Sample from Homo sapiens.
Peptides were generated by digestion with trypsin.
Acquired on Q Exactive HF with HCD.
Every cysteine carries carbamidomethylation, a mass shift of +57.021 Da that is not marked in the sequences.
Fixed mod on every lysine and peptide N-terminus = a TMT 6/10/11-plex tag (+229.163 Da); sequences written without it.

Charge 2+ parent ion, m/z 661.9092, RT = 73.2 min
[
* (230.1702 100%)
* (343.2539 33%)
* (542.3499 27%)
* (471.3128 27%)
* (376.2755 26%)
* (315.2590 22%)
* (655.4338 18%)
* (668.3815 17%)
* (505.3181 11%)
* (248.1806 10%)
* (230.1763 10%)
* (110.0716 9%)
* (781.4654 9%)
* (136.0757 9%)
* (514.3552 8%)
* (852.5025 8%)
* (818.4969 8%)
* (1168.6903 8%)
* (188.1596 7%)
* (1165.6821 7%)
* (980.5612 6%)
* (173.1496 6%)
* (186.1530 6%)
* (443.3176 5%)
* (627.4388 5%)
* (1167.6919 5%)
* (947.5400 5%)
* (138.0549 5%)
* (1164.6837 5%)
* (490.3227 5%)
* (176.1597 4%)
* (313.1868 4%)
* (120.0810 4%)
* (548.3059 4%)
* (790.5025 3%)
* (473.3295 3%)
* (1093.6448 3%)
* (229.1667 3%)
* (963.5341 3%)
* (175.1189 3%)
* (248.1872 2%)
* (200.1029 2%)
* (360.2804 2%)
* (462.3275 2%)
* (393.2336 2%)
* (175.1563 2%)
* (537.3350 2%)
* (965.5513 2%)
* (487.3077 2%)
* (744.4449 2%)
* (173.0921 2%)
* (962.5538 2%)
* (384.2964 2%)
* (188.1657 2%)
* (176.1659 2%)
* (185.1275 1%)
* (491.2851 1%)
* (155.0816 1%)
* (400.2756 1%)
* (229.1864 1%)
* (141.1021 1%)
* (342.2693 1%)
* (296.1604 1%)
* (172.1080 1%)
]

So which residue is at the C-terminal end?
Lysine (K)

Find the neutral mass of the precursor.
1321.804 Da, where the mass equals 2 times (m/z − 1.00728).

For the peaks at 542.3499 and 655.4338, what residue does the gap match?
The distance between the peaks is 113.0839, which fits the residue mass of leucine or isoleucine (L/I), 113.0841.

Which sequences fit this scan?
{"LQALYEK": "high"}

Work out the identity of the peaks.
136.0757 imm(Y) | 172.1080 int QA-CO | 185.1275 int AL | 200.1029 int QA | 230.1702 whole tag | 313.1868 int QAL | 315.2590 a_1 | 343.2539 b_1 | 376.2755 y_1 | 443.3176 a_2 | 471.3128 b_2 | 487.3077 y_2-H2O | 505.3181 y_2 | 514.3552 a_3 | 542.3499 b_3 | 627.4388 a_4 | 655.4338 b_4 | 668.3815 y_3 | 781.4654 y_4 | 790.5025 a_5 | 818.4969 b_5 | 852.5025 y_5 | 947.5400 b_6 | 962.5538 y_6-H2O | 963.5341 y_6-NH3 | 980.5612 y_6

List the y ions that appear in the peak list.
y1, y2, y3, y4, y5 and y6.

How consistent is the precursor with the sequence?
Computed m/z 661.9078, giving +2.1 ppm error.

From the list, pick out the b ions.
b1, b2, b3, b4, b5 and b6.

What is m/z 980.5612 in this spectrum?
The identity of the m/z 980.5612 peak is y_6: the last 6 residues (QALYEK), charge 1+.